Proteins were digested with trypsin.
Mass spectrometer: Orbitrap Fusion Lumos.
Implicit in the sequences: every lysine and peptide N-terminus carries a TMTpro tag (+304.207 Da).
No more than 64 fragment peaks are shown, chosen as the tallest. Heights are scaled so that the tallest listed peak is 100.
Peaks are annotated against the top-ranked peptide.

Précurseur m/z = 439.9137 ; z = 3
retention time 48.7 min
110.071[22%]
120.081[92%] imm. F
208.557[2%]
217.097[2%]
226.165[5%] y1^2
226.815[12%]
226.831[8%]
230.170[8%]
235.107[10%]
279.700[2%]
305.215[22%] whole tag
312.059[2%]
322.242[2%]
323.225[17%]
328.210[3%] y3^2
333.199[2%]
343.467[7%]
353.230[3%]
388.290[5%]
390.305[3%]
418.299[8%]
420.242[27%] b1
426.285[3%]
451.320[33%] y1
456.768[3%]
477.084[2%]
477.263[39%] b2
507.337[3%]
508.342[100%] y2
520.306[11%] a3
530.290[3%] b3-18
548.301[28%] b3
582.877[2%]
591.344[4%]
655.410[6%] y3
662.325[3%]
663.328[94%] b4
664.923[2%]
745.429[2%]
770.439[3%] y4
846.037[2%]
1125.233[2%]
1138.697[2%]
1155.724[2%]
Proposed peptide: N[Deamidated]GADFGK
Match probability: 0.99
PTMs: deamidation on N1
Matched intensity: 76%
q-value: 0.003
Precursor neutral mass: 1316.719 Da
Stretches of unproven order: none